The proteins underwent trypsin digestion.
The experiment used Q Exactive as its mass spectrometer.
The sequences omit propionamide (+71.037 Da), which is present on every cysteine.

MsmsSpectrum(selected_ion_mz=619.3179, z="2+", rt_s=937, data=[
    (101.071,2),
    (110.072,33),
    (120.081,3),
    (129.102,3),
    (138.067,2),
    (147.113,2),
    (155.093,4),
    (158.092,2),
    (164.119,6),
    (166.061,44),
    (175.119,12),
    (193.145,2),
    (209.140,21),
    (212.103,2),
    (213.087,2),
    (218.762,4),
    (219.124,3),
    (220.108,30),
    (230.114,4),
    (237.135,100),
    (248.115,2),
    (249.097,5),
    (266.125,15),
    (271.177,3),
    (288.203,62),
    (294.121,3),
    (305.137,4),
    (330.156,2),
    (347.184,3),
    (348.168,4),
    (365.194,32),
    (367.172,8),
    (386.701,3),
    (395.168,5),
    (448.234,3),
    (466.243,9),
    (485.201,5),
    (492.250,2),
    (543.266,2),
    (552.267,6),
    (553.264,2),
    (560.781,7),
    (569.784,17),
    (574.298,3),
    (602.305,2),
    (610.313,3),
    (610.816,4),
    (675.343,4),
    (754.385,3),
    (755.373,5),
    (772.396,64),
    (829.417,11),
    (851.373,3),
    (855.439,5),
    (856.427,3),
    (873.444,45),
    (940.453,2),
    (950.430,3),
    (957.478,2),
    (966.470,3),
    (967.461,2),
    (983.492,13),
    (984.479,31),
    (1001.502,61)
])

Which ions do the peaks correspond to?
175.119 (y1+), 288.203 (y2+), 574.298 (y5+), 675.343 (y6+), 772.396 (y7+), 386.701 (y7++), 873.444 (y8+), 1001.502 (y9+), 569.784 (y10++), 237.135 (b2+), 365.194 (b3+), 466.243 (b4+), 950.430 (b9+), 158.092 (y1-NH3+), 271.177 (y2-NH3+), 754.385 (y7-H2O+), 755.373 (y7-NH3+), 855.439 (y8-H2O+), 983.492 (y9-H2O+), 984.479 (y9-NH3+), 492.250 (y9-H2O++), 560.781 (y10-H2O++), 219.124 (b2-H2O+), 347.184 (b3-H2O+), 348.168 (b3-NH3+), 448.234 (b4-H2O+), 209.140 (a2+), 610.313 (prec-H2O++), 212.103 (QT-H2O internal), 230.114 (QT internal), 266.125 (HQ internal), 367.172 (HQT internal), 485.201 (PTGND internal), 101.071 (immonium Q), 110.072 (immonium H), 610.816 (prec-H2O++ isotope)

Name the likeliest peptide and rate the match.
VHQTPTGNDLR
Estimated probability: 0.99

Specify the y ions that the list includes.
y1, y2, y5, y6, y7, y8, y9 and y10.

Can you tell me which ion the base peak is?
The signal at m/z 237.135 is annotated b2+: the first 2 residues (VH), charge 1+.

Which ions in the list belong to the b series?
b2, b3, b4 and b9.